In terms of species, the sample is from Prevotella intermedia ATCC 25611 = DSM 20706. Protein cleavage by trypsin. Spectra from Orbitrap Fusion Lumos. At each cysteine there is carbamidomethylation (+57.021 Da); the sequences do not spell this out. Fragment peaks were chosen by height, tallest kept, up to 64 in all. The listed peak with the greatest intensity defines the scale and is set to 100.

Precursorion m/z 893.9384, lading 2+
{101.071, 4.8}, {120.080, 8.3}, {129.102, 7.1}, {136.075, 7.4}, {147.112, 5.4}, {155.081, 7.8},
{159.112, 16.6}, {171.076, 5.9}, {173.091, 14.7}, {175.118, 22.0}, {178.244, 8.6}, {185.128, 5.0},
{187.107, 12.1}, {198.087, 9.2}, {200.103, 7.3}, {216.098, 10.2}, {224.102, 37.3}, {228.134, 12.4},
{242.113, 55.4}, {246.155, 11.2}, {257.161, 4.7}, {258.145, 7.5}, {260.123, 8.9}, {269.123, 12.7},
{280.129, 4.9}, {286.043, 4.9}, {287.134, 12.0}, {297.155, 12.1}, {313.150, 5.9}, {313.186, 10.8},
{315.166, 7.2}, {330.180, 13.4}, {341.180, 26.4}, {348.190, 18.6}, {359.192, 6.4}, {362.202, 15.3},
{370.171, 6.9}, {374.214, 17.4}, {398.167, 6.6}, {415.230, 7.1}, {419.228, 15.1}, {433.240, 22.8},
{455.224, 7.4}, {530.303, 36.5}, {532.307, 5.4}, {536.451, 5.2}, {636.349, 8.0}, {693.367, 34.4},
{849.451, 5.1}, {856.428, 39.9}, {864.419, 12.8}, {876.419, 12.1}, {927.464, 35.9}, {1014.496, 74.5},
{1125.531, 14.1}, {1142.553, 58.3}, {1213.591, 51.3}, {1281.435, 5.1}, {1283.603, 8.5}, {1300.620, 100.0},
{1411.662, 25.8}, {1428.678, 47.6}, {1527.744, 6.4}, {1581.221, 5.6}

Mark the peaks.
175.12	y1 +R
246.16	y2 +A
374.21	y3 +Q
530.30	y5 +GV
693.37	y6 +Y
856.43	y7 +Y
927.46	y8 +A
1014.50	y9 +S
1142.55	y10 +Q
1213.59	y11 +A
1300.62	y12 +S
1428.68	y13 +Q
1527.74	y14 +V
173.09	b2 +AT
260.12	b3 +S
359.19	b4 +V
1125.53	y10-NH3
1283.60	y12-NH3
1411.66	y13-NH3
155.08	b2-H2O
242.11	b3-H2O
341.18	b4-H2O
159.11	int SV-CO
187.11	int SV
198.09	int QS-H2O
200.10	int AQ
216.10	int QS
228.13	int VQ
269.12	int QSA-H2O
287.13	int QSA
297.16	int SVQ-H2O
315.17	int SVQ
398.17	int AYY
101.07	imm. Q
136.08	imm. Y

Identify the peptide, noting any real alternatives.
ATSVQSAQSAYYGVQAR (almost certain, 99%)